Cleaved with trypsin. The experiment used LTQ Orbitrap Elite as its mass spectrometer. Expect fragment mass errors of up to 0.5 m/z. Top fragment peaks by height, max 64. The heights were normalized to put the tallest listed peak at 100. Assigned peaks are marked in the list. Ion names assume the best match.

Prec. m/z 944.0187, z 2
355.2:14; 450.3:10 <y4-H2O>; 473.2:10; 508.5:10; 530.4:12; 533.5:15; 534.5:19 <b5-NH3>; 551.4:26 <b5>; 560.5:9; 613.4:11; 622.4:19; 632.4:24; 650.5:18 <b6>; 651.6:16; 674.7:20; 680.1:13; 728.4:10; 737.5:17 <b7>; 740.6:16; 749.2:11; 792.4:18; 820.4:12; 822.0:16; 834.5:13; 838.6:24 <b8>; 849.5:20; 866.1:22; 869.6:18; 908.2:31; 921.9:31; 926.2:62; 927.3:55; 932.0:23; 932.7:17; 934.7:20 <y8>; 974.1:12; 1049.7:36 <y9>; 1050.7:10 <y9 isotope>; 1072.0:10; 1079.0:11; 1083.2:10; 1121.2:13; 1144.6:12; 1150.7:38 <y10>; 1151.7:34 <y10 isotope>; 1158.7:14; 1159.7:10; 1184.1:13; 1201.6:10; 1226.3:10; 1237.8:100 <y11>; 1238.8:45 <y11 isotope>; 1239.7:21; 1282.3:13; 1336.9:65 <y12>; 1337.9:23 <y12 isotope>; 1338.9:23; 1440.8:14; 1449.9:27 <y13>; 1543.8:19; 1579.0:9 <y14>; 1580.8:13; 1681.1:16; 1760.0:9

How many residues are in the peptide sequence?
17 residues.

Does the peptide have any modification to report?
Yes, the peptide bears a heavy SILAC label on K2 and a heavy SILAC label on K17.

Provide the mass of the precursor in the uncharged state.
The calculation (m/z − 1.00728) × 2 returns 1886.023 Da.

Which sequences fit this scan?
AK(+8.01)TEIVSTDYTTTLTVK(+8.01)
Est. probability: 99%

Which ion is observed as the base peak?
m/z 1237.8 is identified as y11, representing the last 11 residues (STDYTTTLTVK), charge 1+.

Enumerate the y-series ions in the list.
y8, y9, y10, y11, y12, y13 and y14.